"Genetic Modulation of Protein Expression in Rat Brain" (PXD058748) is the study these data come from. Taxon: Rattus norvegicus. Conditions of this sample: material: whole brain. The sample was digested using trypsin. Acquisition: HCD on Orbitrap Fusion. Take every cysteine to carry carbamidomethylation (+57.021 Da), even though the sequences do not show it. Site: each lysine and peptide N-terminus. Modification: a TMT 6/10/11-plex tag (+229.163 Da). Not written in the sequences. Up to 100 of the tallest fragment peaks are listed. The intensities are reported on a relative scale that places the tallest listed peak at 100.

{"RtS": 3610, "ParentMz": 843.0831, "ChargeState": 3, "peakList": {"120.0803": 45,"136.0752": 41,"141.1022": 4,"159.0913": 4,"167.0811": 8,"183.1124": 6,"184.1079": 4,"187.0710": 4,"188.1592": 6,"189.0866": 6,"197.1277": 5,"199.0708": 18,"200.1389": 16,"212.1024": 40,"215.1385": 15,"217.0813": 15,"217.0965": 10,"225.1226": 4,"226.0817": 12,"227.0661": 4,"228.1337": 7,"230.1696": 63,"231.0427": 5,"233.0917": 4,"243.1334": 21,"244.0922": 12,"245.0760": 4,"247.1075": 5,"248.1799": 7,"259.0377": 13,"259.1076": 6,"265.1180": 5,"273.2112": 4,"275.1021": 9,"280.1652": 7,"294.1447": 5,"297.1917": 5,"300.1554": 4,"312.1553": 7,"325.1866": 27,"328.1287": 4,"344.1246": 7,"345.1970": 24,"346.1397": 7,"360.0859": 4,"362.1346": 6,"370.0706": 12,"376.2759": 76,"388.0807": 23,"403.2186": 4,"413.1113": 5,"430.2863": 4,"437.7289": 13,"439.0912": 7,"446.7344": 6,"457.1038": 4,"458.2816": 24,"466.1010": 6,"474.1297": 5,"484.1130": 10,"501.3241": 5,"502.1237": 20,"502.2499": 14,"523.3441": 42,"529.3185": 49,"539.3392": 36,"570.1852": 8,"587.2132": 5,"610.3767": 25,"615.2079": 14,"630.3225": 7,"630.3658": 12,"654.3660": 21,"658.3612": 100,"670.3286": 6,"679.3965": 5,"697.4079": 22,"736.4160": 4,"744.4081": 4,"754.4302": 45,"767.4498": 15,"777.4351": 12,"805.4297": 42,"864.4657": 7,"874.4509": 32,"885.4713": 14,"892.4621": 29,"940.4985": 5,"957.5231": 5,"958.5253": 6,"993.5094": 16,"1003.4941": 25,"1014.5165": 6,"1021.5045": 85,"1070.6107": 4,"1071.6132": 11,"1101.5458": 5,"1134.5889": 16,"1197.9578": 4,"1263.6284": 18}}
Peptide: DLAEFSELEYSEMGSSFK
Confidence in the match: secure
Mods: only the fixed ones
Chemical formula: C107[13C]8H173N21[15N]2O38S
Calculated mass: 2526.2242 Da
Mass error: +1.3 ppm
Explained intensity: 63%
Cleavages seen: 17 of 17
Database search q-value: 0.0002
From protein: Reticulon-4 (Rtn4, Q9JK11)
Protein's organism: Rattus norvegicus
Neutral mass: 2526.227 Da
Peak identities: b4 (658.3612), b7 (1021.5045), y1 (376.2759), whole tag (230.1696), b3 (529.3185), imm(F) (120.0803), y5 (754.4302), b5 (805.4297), y2 (523.3441), imm(Y) (136.0752), b6-H2O (874.4509), b6 (892.4621), y3 (610.3767), b7-H2O (1003.4941), b1 (345.1970), b2 (458.2816), y4 (697.4079), EL internal (243.1334), SE-H2O internal (199.0708), b9 (1263.6284), a7 (993.5094), b8 (1134.5889), EL-CO internal (215.1385), SE internal (217.0813), y6 (885.4713), a5 (777.4351), a4 (630.3658), a6 (864.4657), SE-CO internal (189.0866), y7 (1014.5165), a3 (501.3241), y8 (1101.5458), y4-H2O (679.3965), a2 (430.2863), EL-H2O internal (225.1226), y5-H2O (736.4160)